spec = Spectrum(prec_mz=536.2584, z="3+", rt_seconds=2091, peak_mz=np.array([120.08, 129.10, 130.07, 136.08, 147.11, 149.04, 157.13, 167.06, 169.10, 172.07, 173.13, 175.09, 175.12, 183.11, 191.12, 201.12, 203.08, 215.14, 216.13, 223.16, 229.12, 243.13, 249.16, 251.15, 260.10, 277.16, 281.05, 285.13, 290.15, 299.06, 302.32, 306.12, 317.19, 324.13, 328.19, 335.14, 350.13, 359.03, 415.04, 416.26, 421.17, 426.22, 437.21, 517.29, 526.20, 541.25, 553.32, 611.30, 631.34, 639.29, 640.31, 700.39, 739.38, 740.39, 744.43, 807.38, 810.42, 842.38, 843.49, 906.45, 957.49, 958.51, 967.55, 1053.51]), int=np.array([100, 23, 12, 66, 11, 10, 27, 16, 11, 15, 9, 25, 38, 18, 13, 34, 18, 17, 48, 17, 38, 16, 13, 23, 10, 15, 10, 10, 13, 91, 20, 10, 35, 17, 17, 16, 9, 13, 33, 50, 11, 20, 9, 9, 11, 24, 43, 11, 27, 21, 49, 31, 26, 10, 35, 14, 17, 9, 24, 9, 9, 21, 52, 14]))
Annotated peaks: y1 175.12, y3 426.22, y4 541.25, y5 640.31, y6 739.38, y7 810.42, y8 957.49, b2 172.07, b3 335.14, int(SDF) 350.13, int(SDFA) 421.17, immonium F 120.08, immonium Y 136.08
Suggested sequence: NGYISDFAVVDNHR
Est. probability: 99%
Mass error: -0.1 ppm; Intensity explained: 27%; Bonds covered: 9 of 13; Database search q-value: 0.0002; Source protein: SSU ribosomal protein S8P/S15A (QR46_2705, A0A132NT71); Residues: 60-73; Species: Giardia duodenalis; Precursor neutral mass: 1605.753 Da; Order not fixed by the main ion series: N1-G2, I4-D6, N12-H13
Likely interfering peptide: MAGEHLPAVFHVAAR (3+), giving b2 203.08, b3 260.10, y3 317.19, y4 416.26, b5 526.20, y5 553.32, b6 639.29, y6 700.39, b8 807.38, b9 906.45, y9 967.55

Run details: The analysed material came from Giardia duodenalis assemblage B. The sample: strain: WBC6; material: trophozoites; genotype: wild type (untransfected); medium: modified TYI-S-33. Proteins were subjected to digestion with trypsin. The instrument in this experiment was Q Exactive HF; ions were fragmented by HCD.